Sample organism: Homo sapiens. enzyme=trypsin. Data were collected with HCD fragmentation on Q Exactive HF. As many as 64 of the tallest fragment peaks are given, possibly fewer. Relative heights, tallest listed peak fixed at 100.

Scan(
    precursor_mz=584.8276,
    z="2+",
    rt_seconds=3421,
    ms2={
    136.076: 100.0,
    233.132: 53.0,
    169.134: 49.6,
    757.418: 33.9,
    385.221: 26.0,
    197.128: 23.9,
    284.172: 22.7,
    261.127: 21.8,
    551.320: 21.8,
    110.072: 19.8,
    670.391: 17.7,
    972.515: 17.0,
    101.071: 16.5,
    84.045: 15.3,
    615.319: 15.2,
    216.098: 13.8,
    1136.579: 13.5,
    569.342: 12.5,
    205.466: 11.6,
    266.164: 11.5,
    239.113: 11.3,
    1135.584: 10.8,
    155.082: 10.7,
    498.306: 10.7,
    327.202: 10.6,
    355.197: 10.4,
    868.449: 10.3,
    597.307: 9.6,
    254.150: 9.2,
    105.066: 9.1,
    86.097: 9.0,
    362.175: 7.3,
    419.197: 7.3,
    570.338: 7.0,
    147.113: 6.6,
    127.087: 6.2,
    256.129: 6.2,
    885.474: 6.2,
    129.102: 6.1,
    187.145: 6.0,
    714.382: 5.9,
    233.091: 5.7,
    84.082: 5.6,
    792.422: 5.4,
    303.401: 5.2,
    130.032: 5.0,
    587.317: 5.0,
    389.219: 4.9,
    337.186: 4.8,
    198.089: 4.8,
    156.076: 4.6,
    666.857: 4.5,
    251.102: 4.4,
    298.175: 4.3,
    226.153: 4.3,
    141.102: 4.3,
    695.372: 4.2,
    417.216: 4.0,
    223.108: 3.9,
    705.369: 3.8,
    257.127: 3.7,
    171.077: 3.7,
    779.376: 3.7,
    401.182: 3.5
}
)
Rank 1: DLRLTAGTGHK
Estimated confidence: very strong
Mods: none
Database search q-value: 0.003
Species: Homo sapiens
Peak assignments: 385.221 = b3; 284.172 = y2; 110.072 = immonium H; 670.391 = b6; 266.164 = y2-H2O; 498.306 = b4; 868.449 = b9-NH3; 86.097 = immonium L/I; 147.113 = y1; 885.474 = b9; 129.102 = y1-H2O; 84.082 = immonium K-NH3